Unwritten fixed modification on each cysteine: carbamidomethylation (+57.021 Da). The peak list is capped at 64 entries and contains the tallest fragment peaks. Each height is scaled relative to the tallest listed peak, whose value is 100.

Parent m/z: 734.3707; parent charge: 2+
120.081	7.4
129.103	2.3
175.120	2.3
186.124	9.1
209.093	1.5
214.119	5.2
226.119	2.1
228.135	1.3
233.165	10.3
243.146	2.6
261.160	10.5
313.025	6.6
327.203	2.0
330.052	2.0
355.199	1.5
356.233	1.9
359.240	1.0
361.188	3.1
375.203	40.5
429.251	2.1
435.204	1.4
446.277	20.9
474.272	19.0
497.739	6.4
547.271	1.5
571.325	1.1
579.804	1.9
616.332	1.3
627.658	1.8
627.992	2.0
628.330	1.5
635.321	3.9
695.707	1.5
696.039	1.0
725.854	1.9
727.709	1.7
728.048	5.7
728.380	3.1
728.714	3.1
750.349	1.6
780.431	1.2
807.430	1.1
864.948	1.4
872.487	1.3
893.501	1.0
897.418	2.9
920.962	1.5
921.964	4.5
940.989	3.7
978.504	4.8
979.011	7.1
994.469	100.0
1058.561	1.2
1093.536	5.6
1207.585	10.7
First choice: FLNVPFDSIMER - high
Modifications: none
Chemical formula: C67H102N16O19S
Theoretical neutral mass: 1466.7228 Da
Mass error: +2.8 ppm
Backbone bonds with an ion: 8 of 11
Source protein: Adenylate kinase 8 (AK8, Q96MA6)
Species: Homo sapiens
Neutral mass: 1466.727 Da
Residues whose order the peaks leave open: F1-L2, S8-I9, M10-E11
Labelled peaks: imm. F at 120.081, y1 at 175.120, internal-NV-CO at 186.124, internal-NV at 214.119, internal-LN at 228.135, a2 at 233.165, b2 at 261.160, internal-LNV at 327.203, b3 at 375.203, y3 at 435.204, a4 at 446.277, b4 at 474.272, y8 2+ at 497.739, y9 2+ at 547.271, b5 at 571.325, y5 at 635.321, precursor-NH3 2+ at 725.854, y6 at 750.349, y7 at 897.418, y8 at 994.469, y9 at 1093.536, y10 at 1207.585

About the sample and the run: Organism: Homo sapiens. MS/MS fragmentation: HCD.